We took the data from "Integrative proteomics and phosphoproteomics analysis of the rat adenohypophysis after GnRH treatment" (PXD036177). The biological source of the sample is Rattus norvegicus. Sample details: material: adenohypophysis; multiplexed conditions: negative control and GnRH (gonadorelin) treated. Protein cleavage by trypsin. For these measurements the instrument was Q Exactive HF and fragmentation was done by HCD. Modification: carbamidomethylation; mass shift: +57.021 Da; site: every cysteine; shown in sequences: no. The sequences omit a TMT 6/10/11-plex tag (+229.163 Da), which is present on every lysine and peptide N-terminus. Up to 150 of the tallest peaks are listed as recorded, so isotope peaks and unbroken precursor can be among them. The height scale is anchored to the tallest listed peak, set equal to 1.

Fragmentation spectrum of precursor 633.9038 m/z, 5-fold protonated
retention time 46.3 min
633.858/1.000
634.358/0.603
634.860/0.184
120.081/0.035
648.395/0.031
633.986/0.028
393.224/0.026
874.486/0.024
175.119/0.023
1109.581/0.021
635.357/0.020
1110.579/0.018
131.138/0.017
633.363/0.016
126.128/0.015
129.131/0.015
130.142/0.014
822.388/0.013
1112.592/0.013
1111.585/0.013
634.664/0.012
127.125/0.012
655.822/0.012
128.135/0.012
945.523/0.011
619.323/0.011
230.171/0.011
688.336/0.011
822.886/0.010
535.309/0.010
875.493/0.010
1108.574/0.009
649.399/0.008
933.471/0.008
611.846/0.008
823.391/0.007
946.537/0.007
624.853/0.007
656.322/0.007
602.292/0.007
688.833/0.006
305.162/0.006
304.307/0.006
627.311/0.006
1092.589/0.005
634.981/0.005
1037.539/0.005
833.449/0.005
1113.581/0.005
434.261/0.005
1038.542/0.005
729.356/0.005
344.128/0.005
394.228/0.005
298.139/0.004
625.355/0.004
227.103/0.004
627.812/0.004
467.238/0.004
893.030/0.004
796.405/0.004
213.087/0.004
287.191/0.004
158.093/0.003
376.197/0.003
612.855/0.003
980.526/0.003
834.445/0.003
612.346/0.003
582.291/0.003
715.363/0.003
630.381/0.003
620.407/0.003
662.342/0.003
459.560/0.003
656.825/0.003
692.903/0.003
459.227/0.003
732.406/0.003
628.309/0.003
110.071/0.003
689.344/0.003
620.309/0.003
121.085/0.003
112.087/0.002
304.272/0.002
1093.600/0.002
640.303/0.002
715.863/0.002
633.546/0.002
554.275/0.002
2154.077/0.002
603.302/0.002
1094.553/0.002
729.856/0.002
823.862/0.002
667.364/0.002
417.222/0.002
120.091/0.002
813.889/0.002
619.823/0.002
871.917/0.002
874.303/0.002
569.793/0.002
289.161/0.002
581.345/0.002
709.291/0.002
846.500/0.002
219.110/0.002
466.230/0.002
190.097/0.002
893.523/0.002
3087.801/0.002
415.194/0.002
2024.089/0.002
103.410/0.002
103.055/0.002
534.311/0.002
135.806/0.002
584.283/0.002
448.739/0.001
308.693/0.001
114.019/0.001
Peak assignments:
imm H 110.071
imm R-NH3 112.087
imm F 120.081
imm F isotope 121.085
reporter 126.128
reporter 127.125
reporter 128.135
reporter 129.131
reporter 130.142
reporter 131.138
y1-NH3 158.093
y1 175.119
intact tag 230.171
y3 289.161
internal PDM 344.128
y4 417.222
b5++ 448.739
y12+++ 459.227
y12+++ isotope 459.560
y8++ 467.238
y5 554.275
b7++ 569.793
y10++ 582.291
b8++ 627.311
b8++ isotope 627.812
b8++ 2nd isotope 628.309
b9++ 655.822
b9++ isotope 656.322
b9++ 2nd isotope 656.825
y6 667.364
y12++ 688.336
y12++ isotope 688.833
b10++ 729.356
b10++ isotope 729.856
y7 796.405
b12++ 822.388
b12++ isotope 822.886
b12++ 2nd isotope 823.391
y8 933.471
Match: RDFTFNQDGFADFPDMVHELHQGGR [firm, 99%]
Modified residues: only the fixed ones
Chemical formula: C137[13C]4H202N39[15N]O42S
Protein match: Lysosomal alpha-glucosidase (Gaa, Q6P7A9)
Precursor neutral mass: 3164.483 Da
Order not fixed by the main ion series: R1-F5, N6-Q7, A11-D12, P14-D15, M16-V17
Further peaks fit a co-eluting peptide: GFTIPEAFR (2+, m/z 633.86): y3 393.224, b2 434.261, b3 535.309, y5 619.323, b4 648.395, y6 732.406, y7 833.449, b6 874.486, b7 945.523, y8 980.526, b8 1092.589